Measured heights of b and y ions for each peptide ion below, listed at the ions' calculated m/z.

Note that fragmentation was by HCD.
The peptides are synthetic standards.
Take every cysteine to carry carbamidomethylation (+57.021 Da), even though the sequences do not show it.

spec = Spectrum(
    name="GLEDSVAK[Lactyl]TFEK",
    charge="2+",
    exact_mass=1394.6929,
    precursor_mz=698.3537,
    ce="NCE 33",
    MZ=[147.113, 171.113, 276.155, 300.155, 415.182, 423.224, 502.214, 524.271, 724.388, 795.425, 894.493, 981.525, 1096.552, 1225.595],
    int=[0.35, 0.57, 0.15, 0.12, 0.06, 0.24, 0.07, 0.50, 0.36, 1.00, 0.33, 0.38, 0.50, 0.29],
    ion=["y1", "b2", "y2", "b3", "b4", "y3", "b5", "y4", "y5", "y6", "y7", "y8", "y9", "y10"]
)

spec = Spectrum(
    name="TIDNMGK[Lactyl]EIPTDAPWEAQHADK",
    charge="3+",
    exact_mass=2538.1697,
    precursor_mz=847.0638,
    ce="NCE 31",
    MZ=[147.113, 215.139, 262.140, 330.166, 333.177, 444.209, 470.236, 541.257, 575.249, 586.287, 669.331, 694.324, 733.339, 961.430, 1035.478, 1074.514, 1081.506, 1152.543, 1163.026, 1465.671, 1707.797],
    int=[0.08, 0.16, 0.10, 0.13, 0.09, 0.04, 1.00, 0.17, 0.04, 0.03, 0.09, 0.01, 0.14, 0.03, 0.03, 0.02, 0.20, 0.12, 0.02, 0.17, 0.01],
    ion=["y1", "b2", "y2", "b3", "y3", "b4", "y4", "y9^2", "b5", "b10^2", "y6", "b12^2", "y13^2", "b8", "b18^2", "b9", "y9", "y10", "y20^2", "y13", "y15"]
)

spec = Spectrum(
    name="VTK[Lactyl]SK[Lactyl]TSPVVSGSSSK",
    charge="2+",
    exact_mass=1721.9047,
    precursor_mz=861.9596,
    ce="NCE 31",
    MZ=[147.113, 201.123, 321.177, 401.239, 424.230, 552.262, 651.331, 658.359, 688.388, 761.902, 812.425, 847.452, 934.484, 1035.532, 1235.648, 1322.680],
    int=[0.20, 0.31, 0.21, 0.29, 0.40, 0.65, 0.73, 0.20, 0.12, 0.19, 0.17, 0.97, 1.00, 0.56, 0.67, 0.76],
    ion=["y1", "b2", "y3", "b3", "y9^2", "y6", "y7", "b12^2", "b5", "y14^2", "y15^2", "y9", "y10", "y11", "y12", "y13"]
)

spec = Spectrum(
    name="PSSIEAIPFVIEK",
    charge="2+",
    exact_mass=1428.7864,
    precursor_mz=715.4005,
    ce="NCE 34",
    MZ=[147.113, 185.092, 272.124, 276.155, 385.208, 389.239, 488.308, 514.251, 585.288, 698.372, 732.429, 845.513, 916.550, 942.493, 1041.562, 1045.593, 1245.709, 1332.741],
    int=[0.31, 0.24, 0.23, 0.14, 0.06, 0.19, 0.09, 0.08, 0.25, 0.09, 1.00, 0.16, 0.25, 0.03, 0.06, 0.32, 0.13, 0.14],
    ion=["y1", "b2", "b3", "y2", "b4", "y3", "y4", "b5", "b6", "b7", "y6", "y7", "y8", "b9", "b10", "y9", "y11", "y12"]
)

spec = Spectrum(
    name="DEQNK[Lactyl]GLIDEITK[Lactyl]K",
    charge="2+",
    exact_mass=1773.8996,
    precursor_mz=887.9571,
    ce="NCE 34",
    MZ=[147.113, 245.077, 347.229, 373.135, 448.277, 487.178, 561.361, 687.294, 690.403, 744.316, 805.430, 918.514, 1031.598, 1088.620, 1288.736, 1402.779],
    int=[0.21, 0.29, 0.43, 0.15, 0.53, 0.14, 0.16, 0.22, 0.21, 0.06, 0.50, 0.33, 0.19, 1.00, 0.22, 0.13],
    ion=["y1", "b2", "y2", "b3", "y3", "b4", "y4", "b5", "y5", "b6", "y6", "y7", "y8", "y9", "y10", "y11"]
)

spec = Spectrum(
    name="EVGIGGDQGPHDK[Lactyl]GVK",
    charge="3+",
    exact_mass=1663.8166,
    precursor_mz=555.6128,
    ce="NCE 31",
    MZ=[147.113, 229.118, 286.140, 303.203, 378.206, 426.732, 503.319, 519.272, 576.786, 605.297, 618.346, 633.807, 718.860, 755.405, 756.352, 813.374, 852.457, 909.479, 1266.607],
    int=[0.75, 0.27, 0.16, 0.13, 0.01, 0.09, 0.20, 0.13, 0.13, 0.15, 0.07, 1.00, 0.33, 0.02, 0.01, 0.01, 0.21, 0.12, 0.01],
    ion=["y1", "b2", "b3", "y3", "y6^2", "y7^2", "y4", "y9^2", "y10^2", "y11^2", "y5", "y12^2", "y14^2", "y6", "b8", "b9", "y7", "y8", "y12"]
)

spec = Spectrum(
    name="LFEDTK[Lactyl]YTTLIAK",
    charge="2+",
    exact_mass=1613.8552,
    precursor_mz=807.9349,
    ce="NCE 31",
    MZ=[147.113, 218.150, 261.160, 331.234, 390.202, 444.318, 485.232, 505.229, 505.300, 545.366, 555.824, 586.280, 606.277, 646.413, 677.859, 806.393, 809.477, 969.456, 1009.593, 1070.504, 1110.641, 1171.552, 1225.667, 1284.636, 1354.710, 1501.778],
    int=[0.32, 0.63, 1.00, 0.39, 0.15, 0.18, 0.01, 0.04, 0.04, 0.20, 0.05, 0.01, 0.02, 0.47, 0.01, 0.05, 0.74, 0.04, 0.29, 0.01, 0.33, 0.01, 0.48, 0.01, 0.47, 0.05],
    ion=["y1", "y2", "b2", "y3", "b3", "y4", "b7^2", "b4", "y8^2", "y5", "y9^2", "b9^2", "b5", "y6", "y11^2", "b6", "y7", "b7", "y8", "b8", "y9", "b9", "y10", "b10", "y11", "y12"]
)

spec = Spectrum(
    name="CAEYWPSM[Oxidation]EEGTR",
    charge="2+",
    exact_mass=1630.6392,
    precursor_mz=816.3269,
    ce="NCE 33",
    MZ=[175.119, 333.188, 461.700, 462.231, 554.740, 591.273, 738.309, 825.341, 922.393, 1108.473],
    int=[0.09, 0.06, 0.13, 0.04, 0.05, 0.03, 0.04, 0.06, 1.00, 0.07],
    ion=["y1", "y3", "y8^2", "y4", "y9^2", "y5", "y6", "y7", "y8", "y9"]
)